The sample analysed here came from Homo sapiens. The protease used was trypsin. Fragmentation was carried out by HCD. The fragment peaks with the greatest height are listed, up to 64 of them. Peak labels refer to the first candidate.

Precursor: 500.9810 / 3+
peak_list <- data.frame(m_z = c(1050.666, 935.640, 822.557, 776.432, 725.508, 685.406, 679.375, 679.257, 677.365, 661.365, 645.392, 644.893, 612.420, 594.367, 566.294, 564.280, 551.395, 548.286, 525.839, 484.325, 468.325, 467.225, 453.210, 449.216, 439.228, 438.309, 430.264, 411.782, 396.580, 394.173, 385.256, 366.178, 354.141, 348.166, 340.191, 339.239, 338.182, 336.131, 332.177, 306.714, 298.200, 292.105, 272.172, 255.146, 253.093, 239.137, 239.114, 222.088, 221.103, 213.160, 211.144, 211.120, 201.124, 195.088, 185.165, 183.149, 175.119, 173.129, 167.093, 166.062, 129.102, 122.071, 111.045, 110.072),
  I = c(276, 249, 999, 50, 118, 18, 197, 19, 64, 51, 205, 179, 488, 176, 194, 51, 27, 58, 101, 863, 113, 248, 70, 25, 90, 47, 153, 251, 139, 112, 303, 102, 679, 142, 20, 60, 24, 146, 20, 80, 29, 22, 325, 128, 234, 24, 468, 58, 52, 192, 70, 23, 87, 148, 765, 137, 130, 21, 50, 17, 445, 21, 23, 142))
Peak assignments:
822.557: y7
484.325: y4
185.165: a2
354.141: int THD
612.420: y5
239.114: int TH
272.172: y2
385.256: y3
1050.666: y9
411.782: y7++
935.640: y8
467.225: int THDI
253.093: int HD
645.392: y11++ 13C
679.375: b6
566.294: b5
213.160: b2
644.893: y11++
594.367: y10++
430.264: y11+++
336.131: int THD-H2O
110.072: immonium H
396.580: y10+++
183.149: int IP-CO
175.119: y1
255.146: y2-NH3
725.508: y6
468.325: y8++
366.178: int HDI
525.839: y9++
201.124: int VT
306.714: y5++
211.144: int IP
453.210: int VTHD
339.239: int PIK
548.286: b5-H2O
221.103: int TH-H2O
661.365: b6-H2O
776.432: b7
438.309: int PIKV
298.200: y5-NH3++
551.395: int PIKVI
338.182: int VTH
211.120: int TH-CO
173.129: int VT-CO
340.191: b6++
Candidate: IVTHDIPIKVIPR (confident)
Mods: none; Chemical formula: C70H121N19O17; Error: +1.6 ppm; Matched intensity: 88%; Bond coverage: 11 of 12; Measured neutral mass: 1499.921 Da; Stretches of unproven order: I1-V2